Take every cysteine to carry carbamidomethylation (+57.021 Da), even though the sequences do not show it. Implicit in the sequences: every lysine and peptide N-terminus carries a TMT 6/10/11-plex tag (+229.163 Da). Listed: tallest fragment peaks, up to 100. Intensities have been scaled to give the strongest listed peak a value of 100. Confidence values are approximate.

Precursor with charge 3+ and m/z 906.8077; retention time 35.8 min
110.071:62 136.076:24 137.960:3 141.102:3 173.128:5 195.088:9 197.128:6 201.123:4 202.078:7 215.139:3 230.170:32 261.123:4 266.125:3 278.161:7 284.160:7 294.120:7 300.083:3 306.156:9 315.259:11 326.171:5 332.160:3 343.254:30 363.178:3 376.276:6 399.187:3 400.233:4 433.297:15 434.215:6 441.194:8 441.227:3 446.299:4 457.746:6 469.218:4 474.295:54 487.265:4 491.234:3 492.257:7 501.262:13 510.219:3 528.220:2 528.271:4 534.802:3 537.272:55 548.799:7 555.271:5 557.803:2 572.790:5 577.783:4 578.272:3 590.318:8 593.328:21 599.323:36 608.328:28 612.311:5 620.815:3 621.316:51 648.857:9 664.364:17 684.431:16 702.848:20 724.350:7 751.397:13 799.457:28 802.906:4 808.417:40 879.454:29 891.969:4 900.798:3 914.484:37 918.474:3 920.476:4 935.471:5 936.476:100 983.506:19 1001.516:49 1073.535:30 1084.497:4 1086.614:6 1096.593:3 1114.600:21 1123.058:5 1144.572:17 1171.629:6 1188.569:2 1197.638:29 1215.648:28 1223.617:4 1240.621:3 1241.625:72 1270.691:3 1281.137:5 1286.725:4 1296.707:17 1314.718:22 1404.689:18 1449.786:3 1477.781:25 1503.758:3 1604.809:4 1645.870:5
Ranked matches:
* IMPLDDSITVYPAHGAGSACGK | 99%
Matched intensity: 83%; Bond coverage: 20 of 21; Neutral mass: 2717.401 Da; Residues whose order the peaks leave open: P3-L4
Assignments:
- H immonium, 110.071
- Y immonium, 136.076
- internal SI-CO, 173.128
- internal HG, 195.088
- internal IT-H2O, 197.128
- internal SI, 201.123
- internal IT, 215.139
- cleaved tag, 230.170
- internal YP, 261.123
- internal AHG, 266.125
- internal PAH, 306.156
- a1, 315.259
- internal PLD, 326.171
- internal YPA, 332.160
- b1, 343.254
- internal PAHG, 363.178
- y1, 376.276
- y2, 433.297
- internal PAHGA, 434.215
- a2, 446.299
- internal YPAH, 469.218
- b2, 474.295
- internal PAHGAG, 491.234
- y9-H2O++, 528.271
- y9++, 537.272
- y10++, 572.790
- y3, 593.328
- y11-H2O++, 612.311
- y11++, 621.316
- y4, 664.364
- b4, 684.431
- y12++, 702.848
- y5, 751.397
- b5, 799.457
- y14++, 802.906
- y6, 808.417
- y7, 879.454
- b14++, 891.969
- prec-H2O+++, 900.798
- b6, 914.484
- y8-H2O, 918.474
- b15++, 920.476
- y8, 936.476
- b7-H2O, 983.506
- b7, 1001.516
- y9, 1073.535
- b8-H2O, 1096.593
- b8, 1114.600
- y20++, 1123.058
- y10, 1144.572
- y21++, 1188.569
- b9-H2O, 1197.638
- b9, 1215.648
- y11-H2O, 1223.617
- y11, 1241.625
- a10, 1286.725
- b10-H2O, 1296.707
- b10, 1314.718
- y12, 1404.689
- a11, 1449.786
- b11, 1477.781
- y13, 1503.758
- y14, 1604.809
- b13, 1645.870

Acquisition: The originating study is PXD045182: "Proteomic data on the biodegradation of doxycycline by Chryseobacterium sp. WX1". Organism(s): Chryseobacterium sp. P567. The digestion used trypsin. The mass spectrometer used was Orbitrap Exploris 480, with HCD as the fragmentation method.